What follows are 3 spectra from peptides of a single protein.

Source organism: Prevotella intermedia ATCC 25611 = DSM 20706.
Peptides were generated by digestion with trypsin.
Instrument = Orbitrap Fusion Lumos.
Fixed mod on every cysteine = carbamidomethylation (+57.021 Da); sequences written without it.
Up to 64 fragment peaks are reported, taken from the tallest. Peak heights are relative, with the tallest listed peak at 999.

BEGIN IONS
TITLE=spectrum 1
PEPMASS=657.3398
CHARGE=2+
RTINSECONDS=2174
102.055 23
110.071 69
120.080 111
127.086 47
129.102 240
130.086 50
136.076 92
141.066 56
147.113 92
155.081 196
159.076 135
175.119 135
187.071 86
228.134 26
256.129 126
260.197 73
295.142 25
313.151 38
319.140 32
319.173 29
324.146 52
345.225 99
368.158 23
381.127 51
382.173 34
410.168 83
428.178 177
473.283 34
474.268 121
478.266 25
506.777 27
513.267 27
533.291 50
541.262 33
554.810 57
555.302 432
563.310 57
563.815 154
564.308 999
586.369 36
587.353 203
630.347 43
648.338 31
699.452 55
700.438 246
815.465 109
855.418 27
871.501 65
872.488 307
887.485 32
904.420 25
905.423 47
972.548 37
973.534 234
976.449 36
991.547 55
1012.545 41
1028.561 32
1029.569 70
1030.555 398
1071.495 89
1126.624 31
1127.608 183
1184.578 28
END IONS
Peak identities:
175.119: y1 +R
345.225: y3 +AV
474.268: y4 +Q(+0.98)
587.353: y5 +I
700.438: y6 +I
815.465: y7 +D
872.488: y8 +G
973.534: y9 +T
1030.555: y10 +G
1127.608: y11 +P
564.308: y11++
187.071: b2 +GE
478.266: y9-H2O++
1012.545: y10-H2O
506.777: y10-H2O++
555.302: y11-H2O++
159.076: a2
256.129: a3
648.338: p-H2O++
127.086: int(PG-CO)
155.081: int(PG)
313.151: int(PGTG)
428.178: int(PGTGD)
541.262: int(PGTGDI)
102.055: immonium E
Interpretation: GEPGTGDIIQ(+0.98)AVR, 0.99

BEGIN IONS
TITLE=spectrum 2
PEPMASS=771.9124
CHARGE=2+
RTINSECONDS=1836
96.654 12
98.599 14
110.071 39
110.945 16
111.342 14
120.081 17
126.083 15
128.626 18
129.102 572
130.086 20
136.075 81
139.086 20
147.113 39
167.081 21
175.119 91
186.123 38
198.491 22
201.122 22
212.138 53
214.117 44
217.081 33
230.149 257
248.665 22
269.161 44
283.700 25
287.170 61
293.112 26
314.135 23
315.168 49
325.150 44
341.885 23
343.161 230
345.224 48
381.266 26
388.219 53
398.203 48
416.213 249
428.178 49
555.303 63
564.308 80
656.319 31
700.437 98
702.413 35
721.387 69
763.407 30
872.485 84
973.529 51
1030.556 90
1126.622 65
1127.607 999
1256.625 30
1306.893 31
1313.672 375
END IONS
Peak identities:
175.119: y1 +R
345.224: y3 +AV
700.437: y6 +IIQ(+0.98)
872.485: y8 +GD
973.529: y9 +T
1030.556: y10 +G
1127.607: y11 +P
564.308: y11++
1313.672: y13 +GE
721.387: y14++ +K
230.149: b2 +TK
287.170: b3 +G
416.213: b4 +E
555.303: y11-H2O++
212.138: b2-H2O
269.161: b3-H2O
398.203: b4-H2O
388.219: a4
763.407: p-NH3++
186.123: int(KG)
315.168: int(KGE)
428.178: int(PGTGD)
Interpretation: TKGEPGTGDIIQ(+0.98)AVR, 0.95

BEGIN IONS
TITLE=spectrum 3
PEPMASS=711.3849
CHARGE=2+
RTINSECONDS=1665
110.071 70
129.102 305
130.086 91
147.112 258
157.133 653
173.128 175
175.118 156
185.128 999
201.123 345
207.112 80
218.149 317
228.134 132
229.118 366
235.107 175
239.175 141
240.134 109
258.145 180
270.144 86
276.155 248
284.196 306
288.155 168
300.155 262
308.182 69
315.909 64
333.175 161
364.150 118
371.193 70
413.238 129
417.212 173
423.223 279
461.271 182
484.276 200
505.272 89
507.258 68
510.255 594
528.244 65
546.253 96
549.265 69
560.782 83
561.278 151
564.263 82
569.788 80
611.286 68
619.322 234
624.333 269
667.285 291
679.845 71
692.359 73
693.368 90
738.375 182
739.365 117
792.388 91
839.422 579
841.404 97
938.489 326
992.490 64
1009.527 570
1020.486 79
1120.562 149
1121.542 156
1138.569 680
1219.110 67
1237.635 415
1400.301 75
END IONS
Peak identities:
147.112: y1 +K
218.149: y2 +A
333.175: y3 +D
461.271: y4 +K
624.333: y5 +Y
738.375: y6 +N
839.422: y7 +T
938.489: y8 +V
1009.527: y9 +A
505.272: y9++
1138.569: y10 +Q(+0.98)
569.788: y10++
1237.635: y11 +V
619.322: y11++
185.128: b2 +AI
284.196: b3 +V
413.238: b4 +Q(+0.98)
484.276: b5 +A
129.102: y1-H2O
130.086: y1-NH3
201.123: y2-NH3
1120.562: y10-H2O
1121.542: y10-NH3
560.782: y10-H2O++
561.278: y10-NH3++
157.133: a2
229.118: int(VQ(+0.98))
300.155: int(VQ(+0.98)A)
507.258: int(TNYK)
Interpretation: AIVQ(+0.98)AVTNYKDAK, 0.99

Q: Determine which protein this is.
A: Pyridoxal 5'-phosphate synthase subunit PdxS (pdxS, A0A0S3UJQ7).

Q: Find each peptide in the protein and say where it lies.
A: TKGEPGTGDIIQAVR (147-161), GEPGTGDIIQAVR (149-161), AIVQAVTNYKDAK (249-261).

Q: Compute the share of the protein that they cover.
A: 28 of 291 amino acid residues (10%).